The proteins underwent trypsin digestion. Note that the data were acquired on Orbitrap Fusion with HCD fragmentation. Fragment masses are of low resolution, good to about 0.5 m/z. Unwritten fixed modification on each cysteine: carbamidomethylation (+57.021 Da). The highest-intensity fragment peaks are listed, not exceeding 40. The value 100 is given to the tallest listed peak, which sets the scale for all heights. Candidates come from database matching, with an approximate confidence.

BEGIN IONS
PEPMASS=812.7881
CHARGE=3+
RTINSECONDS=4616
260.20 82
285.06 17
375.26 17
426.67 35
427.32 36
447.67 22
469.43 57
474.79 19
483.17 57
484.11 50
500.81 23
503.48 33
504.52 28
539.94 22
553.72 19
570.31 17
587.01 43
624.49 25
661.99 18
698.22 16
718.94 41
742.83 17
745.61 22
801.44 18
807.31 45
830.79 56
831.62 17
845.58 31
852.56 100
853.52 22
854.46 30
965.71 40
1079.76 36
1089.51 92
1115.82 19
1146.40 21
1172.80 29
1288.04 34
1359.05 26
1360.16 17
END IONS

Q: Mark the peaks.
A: y2 260.20, y3 375.26, y4 503.48, y7 830.79, y10 1115.82, y11 1172.80, y11^2 587.01, y12 1288.04, y13 1359.05, b9 852.56, b10 965.71, b11^2 539.94, b15^2 718.94, b18^2 854.46, b22^2 1089.51, b16-H2O^2 745.61, b18-H2O^2 845.58, y7+i 831.62, b9+i 853.52, y13+i 1360.16

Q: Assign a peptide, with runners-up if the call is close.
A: APVRDAAGNILADGDAVTLIKDLK (confident)

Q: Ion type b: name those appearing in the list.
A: b9, b10, b11, b15, b18 and b22.

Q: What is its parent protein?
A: PhnA protein (BK022_20770, A0A1S1P5M4), residues 32 to 55; it is shared, with other genes numbering 1.

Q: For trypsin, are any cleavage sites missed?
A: The enzyme failed to cut after R4 and K21, giving a count of 2.

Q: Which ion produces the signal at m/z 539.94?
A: m/z 539.94 is labelled b11^2, which refers to the first 11 residues (APVRDAAGNIL), charge 2+.